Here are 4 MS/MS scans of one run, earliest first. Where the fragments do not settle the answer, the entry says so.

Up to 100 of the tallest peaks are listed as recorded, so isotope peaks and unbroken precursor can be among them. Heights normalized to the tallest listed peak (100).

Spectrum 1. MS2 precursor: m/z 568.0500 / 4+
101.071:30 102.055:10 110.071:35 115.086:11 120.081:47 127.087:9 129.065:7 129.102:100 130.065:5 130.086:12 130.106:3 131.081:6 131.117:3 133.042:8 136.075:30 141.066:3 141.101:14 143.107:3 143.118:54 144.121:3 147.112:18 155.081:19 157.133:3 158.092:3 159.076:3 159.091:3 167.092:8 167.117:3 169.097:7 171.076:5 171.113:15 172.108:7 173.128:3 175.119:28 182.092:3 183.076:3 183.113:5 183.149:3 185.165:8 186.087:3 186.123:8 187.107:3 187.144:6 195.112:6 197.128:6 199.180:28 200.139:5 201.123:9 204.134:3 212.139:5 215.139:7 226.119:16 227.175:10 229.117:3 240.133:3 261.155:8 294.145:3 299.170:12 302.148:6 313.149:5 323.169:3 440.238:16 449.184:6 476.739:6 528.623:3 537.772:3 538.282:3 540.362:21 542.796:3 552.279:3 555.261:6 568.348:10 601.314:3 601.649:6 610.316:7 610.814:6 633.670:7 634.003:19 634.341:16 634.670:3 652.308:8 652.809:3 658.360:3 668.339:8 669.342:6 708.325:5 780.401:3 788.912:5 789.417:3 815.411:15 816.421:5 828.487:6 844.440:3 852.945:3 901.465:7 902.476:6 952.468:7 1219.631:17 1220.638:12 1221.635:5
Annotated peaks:
y1 175.119
y3 440.238
y4 555.261
y5 668.339
y6 815.411
y7 952.468
y7^2 476.739
y10 1219.631
y10^2 610.316
y14^2 788.912
y15^2 852.945
y16^2 901.465
y16^3 601.314
y17^3 633.670
b2 171.113
b3 299.170
y1-NH3 158.092
y14-NH3^2 780.401
y15-NH3^2 844.440
a2 143.118
internal PQS 313.149
internal PPQ 323.169
internal PPQSAA 552.279
Q immonium 101.071
H immonium 110.071
F immonium 120.081
a2+i 144.121
y16^3+i 601.649
y10^2+i 610.814
y17^3+i 634.003
y17^3+2i 634.341
y17^3+3i 634.670
y5+i 669.342
y14^2+i 789.417
y6+i 816.421
y10+i 1220.638
y10+2i 1221.635
Hits:
1. GIQAPPQSAAKPGLHFIDQHR selected as M+1 0.55
2. GIQ(+0.98)APPQSAAKPGLHFIDQHR 0.20
3. GIQAPPQ(+0.98)SAAKPGLHFIDQHR 0.15

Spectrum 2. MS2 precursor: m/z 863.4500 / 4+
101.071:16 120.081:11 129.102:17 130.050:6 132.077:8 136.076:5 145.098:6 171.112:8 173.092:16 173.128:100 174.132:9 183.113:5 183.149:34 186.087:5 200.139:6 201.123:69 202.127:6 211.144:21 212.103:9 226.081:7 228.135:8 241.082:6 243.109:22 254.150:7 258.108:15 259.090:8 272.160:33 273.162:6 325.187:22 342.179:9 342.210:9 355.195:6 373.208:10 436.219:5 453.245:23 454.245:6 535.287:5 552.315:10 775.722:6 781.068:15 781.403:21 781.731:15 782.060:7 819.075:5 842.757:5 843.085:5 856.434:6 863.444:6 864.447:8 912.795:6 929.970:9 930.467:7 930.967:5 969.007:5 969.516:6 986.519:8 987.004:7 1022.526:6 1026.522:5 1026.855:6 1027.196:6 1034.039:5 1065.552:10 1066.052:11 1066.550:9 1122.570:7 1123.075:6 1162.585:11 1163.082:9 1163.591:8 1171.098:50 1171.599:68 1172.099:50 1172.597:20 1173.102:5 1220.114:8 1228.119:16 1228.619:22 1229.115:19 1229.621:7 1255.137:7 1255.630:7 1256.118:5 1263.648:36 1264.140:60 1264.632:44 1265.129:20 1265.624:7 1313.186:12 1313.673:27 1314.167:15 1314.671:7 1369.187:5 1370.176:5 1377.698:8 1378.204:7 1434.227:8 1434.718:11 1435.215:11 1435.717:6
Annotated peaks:
y15^2 856.434
y16^2 929.970
y17^2 986.519
y19^2 1065.552
y20^2 1122.570
y21^2 1171.098
y21^3 781.068
y22^2 1228.119
y22^3 819.075
y23^2 1263.648
y23^3 842.757
y24^2 1313.186
y26^2 1434.227
y28^3 1026.522
b2 201.123
b3 272.160
b4 373.208
y1-H2O 130.050
y2-H2O 258.108
y2-NH3 259.090
y21-NH3^2 1162.585
y23-NH3^2 1255.137
b2-H2O 183.113
b3-H2O 254.150
b4-H2O 355.195
a2 173.128
internal AT-CO 145.098
internal VA 171.112
internal AT 173.092
internal PL-CO 183.149
internal AN 186.087
internal LN-CO 200.139
internal PL 211.144
internal NP 212.103
internal LN 228.135
internal NQ 243.109
internal PLN 325.187
internal NQV 342.179
internal PLNQ 453.245
internal PLNQV 552.315
Q immonium 101.071
F immonium 120.081
a2+i 174.132
b2+i 202.127
b3+i 273.162
internal PLNQ+i 454.245
y21^3+i 781.403
y21^3+2i 781.731
y21^3+3i 782.060
y23^3+i 843.085
y16^2+i 930.467
y16^2+2i 930.967
y28^3+i 1026.855
y28^3+2i 1027.196
y19^2+i 1066.052
y19^2+2i 1066.550
y20^2+i 1123.075
y21-NH3^2+i 1163.082
y21-NH3^2+2i 1163.591
y21^2+i 1171.599
y21^2+2i 1172.099
y21^2+3i 1172.597
y22^2+i 1228.619
y22^2+2i 1229.115
y22^2+3i 1229.621
y23-NH3^2+i 1255.630
y23^2+i 1264.140
y23^2+2i 1264.632
y23^2+3i 1265.129
y26^2+i 1434.718
y26^2+2i 1435.215
y26^2+3i 1435.717
Hits:
1. TVATPLNQVANPNSAIFGGARPREEVVQKEQE selected as M+1 0.85
Bonds covered: 13 of 31

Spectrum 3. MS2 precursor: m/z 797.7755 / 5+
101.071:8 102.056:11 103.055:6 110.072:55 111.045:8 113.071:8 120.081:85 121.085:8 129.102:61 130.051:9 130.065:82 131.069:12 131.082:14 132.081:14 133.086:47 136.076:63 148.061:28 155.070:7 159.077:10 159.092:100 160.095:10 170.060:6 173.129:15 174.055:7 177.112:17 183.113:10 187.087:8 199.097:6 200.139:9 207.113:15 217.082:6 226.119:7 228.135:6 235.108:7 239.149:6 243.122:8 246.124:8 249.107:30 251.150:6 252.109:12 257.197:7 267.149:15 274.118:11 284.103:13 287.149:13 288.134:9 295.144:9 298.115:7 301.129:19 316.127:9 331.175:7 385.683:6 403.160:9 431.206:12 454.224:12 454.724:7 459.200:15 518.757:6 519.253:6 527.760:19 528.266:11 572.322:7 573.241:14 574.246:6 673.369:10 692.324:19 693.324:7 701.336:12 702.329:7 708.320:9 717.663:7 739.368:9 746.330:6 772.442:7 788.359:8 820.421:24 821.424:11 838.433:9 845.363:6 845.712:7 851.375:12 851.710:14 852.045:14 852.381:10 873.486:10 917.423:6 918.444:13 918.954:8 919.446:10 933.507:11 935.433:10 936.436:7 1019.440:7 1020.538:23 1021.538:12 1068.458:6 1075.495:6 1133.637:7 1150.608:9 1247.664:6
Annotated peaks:
y1 148.061
y2 249.107
y5 692.324
y6 820.421
y7 933.507
y8 1020.538
y9 1133.637
y10 1247.664
y14^2 918.444
b2 159.077
b4 459.200
b5 573.241
b6 701.336
b7 788.359
b8 935.433
b18^2 1075.495
b19^3 746.330
b21^3 851.375
y1-H2O 130.051
b7-H2O^2 385.683
b8-H2O 917.423
a2 131.082
a4 431.206
internal NL-CO 200.139
internal SF-CO 207.113
internal TD 217.082
internal NL 228.135
internal SF 235.108
internal SW-CO 246.124
internal HL 251.150
internal HN 252.109
internal KK 257.197
internal FF-CO 267.149
internal SW 274.118
internal WT 288.134
internal FF 295.144
internal YH 301.129
internal WE 316.127
internal SWE 403.160
internal KKEW 572.322
Q immonium 101.071
E immonium 102.056
H immonium 110.072
F immonium 120.081
Y immonium 136.076
W immonium 159.092
F immonium+i 121.085
W immonium+i 160.095
b5+i 574.246
y5+i 693.324
y6+i 821.424
b21^3+i 851.710
b21^3+2i 852.045
b21^3+3i 852.381
b8+i 936.436
y8+i 1021.538
Hits:
1. GTYHNKSFFTDDDKQDHLSWEWNLSIKKEWTE 0.99
Bonds covered: 17 of 31

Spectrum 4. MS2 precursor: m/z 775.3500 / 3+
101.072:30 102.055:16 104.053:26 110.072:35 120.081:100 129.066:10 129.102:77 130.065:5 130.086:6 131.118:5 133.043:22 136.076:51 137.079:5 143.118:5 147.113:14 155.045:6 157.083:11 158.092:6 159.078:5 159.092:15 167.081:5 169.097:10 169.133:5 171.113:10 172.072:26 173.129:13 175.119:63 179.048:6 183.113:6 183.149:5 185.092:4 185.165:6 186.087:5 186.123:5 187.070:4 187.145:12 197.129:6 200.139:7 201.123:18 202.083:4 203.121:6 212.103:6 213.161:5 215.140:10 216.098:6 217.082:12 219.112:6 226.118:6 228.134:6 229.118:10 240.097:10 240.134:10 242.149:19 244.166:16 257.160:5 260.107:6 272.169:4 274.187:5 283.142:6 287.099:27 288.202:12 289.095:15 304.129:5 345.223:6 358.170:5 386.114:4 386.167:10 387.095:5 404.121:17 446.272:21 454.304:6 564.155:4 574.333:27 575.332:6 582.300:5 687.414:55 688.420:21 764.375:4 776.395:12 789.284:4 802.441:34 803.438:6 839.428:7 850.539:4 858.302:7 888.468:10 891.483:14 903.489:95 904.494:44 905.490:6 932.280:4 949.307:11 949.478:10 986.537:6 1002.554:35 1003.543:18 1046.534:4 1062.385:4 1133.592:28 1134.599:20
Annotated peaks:
y1 175.119
y2 274.187
y3 345.223
y4 446.272
y5 574.333
y6 687.414
y7 802.441
y8 903.489
y9 1002.554
y10 1133.592
b2 172.072
b3 287.099
b4 386.167
b7 789.284
b8 949.307
b9 1062.385
y1-NH3 158.092
y2-NH3 257.160
b2-NH3 155.045
b8-NH3 932.280
a4 358.170
internal C(+57.02)QD 404.121
internal C(+57.02)QDC(+57.02) 564.155
Q immonium 101.072
M immonium 104.053
C(cam) immonium 133.043
y5+i 575.332
y6+i 688.420
y7+i 803.438
y8+i 904.494
y8+2i 905.490
y10+i 1134.599
Hits:
1. NGDVC(+57.02)QDC(+57.02)IQ(+0.98)MVTDIQTAVR 0.80
2. NGDVC(+57.02)QDC(+57.02)IQMVTDIQTAVR selected as M+1 0.20
The 1 Da shift has two readings: isotope or deamidation.

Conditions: Taxonomy: Homo sapiens. The sample: material: peripheral blood mononuclear cells; treatment: untreated control; extract: cytoplasmic proteins; method: LC-MS/MS, Q Exactive. Fragmentation was carried out by HCD.